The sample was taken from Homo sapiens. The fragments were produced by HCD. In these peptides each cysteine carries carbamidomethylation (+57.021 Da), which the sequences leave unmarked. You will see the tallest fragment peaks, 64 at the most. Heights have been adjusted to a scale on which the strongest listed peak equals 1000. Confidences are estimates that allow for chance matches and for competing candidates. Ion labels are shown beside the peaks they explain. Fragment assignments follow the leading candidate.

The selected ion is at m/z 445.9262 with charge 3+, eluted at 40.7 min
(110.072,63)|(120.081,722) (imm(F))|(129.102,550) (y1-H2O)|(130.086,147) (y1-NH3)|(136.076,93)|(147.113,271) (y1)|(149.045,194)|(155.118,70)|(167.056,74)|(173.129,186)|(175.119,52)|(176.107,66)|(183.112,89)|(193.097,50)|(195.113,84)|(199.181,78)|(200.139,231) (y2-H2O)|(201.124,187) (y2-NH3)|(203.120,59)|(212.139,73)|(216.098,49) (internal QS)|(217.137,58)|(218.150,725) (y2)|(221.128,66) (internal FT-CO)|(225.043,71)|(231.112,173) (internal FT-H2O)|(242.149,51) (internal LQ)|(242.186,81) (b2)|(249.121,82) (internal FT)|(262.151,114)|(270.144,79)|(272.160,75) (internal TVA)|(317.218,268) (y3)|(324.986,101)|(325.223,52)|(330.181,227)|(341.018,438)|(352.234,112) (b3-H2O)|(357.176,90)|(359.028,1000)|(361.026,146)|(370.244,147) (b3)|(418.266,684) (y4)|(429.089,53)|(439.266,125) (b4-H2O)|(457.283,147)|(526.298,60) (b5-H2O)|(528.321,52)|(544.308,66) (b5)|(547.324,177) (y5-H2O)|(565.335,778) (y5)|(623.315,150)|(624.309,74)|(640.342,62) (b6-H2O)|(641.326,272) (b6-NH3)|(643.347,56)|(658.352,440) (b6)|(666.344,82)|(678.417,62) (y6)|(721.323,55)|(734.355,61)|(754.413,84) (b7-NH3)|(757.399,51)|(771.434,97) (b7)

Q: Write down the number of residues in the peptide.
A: A total of 12 residues.

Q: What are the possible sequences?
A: KLQSSNIFTVAK, very strong

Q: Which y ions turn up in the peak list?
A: y1, y2, y3, y4, y5 and y6.

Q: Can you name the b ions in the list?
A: b2, b3, b5, b6 and b7.

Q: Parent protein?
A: AP-1 complex subunit beta-1 (AP1B1, Q10567), residues 876 to 887.